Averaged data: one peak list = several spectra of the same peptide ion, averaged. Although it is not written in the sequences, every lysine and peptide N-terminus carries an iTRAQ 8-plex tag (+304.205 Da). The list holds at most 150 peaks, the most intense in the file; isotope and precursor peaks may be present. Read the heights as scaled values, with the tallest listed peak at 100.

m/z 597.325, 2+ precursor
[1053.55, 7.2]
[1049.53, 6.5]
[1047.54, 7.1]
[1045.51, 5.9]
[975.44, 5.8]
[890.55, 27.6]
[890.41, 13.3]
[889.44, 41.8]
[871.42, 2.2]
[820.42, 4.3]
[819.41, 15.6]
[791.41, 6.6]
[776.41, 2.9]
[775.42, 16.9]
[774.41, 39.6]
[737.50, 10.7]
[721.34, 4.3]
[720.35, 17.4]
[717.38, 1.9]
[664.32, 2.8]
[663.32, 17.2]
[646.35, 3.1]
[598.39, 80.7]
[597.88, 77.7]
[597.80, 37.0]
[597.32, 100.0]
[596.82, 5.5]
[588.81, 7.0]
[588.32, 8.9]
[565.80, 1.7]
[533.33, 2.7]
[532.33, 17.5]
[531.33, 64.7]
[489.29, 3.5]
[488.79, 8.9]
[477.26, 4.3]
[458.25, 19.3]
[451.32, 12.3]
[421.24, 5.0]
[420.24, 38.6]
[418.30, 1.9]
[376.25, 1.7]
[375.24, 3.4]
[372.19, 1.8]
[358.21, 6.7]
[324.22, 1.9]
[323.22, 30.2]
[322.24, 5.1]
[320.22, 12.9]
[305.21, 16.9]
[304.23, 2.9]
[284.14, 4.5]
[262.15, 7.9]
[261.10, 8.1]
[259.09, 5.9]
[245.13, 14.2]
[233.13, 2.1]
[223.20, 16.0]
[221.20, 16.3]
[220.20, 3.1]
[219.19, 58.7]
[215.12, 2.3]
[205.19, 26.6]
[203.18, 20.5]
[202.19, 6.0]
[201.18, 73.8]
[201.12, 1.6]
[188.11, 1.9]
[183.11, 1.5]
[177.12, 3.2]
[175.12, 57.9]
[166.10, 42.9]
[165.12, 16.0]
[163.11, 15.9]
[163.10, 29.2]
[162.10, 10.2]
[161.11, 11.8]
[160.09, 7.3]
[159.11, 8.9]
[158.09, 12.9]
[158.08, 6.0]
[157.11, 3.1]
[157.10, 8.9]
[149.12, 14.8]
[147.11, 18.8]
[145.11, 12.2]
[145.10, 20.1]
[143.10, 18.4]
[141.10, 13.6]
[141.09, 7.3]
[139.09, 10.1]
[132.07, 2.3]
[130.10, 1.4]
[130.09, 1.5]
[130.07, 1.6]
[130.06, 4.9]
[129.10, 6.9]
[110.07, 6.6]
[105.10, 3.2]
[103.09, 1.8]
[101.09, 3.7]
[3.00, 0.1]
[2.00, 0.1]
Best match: DGADGVISR
Probability: 99%
Modified residues: only the fixed ones
Chemical formula: C42[13C]7H84N15[15N]O18
Intensity explained: 34%
Source protein: PEP-dependent dihydroxyacetone kinase, ADP-binding subunit DhaL (dhaL, P76014)
Species: Escherichia coli
Marked peaks: y1-H2O 157.11, y1-NH3 158.09, y1 175.12, y2-NH3 245.13, y2 262.15, tag ion 305.21, y3-NH3 358.21, y3 375.24, y3 13C 376.25, b1 420.24, b1 13C 421.24, b2 477.26, y5 531.33, y5 13C 532.33, y5 13C2 533.33, p-H2O^2 588.32, p-NH3^2 588.81, p^2 597.32, y6 646.35, b4 663.32, b4 13C 664.32, y7 717.38, b5 720.35, b5 13C 721.34, y8 774.41, y8 13C 775.42, y8 13C2 776.41, a6 791.41, b6 819.41, b6 13C 820.42

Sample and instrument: The sample was sourced from Escherichia coli. Fragmentation method: HCD.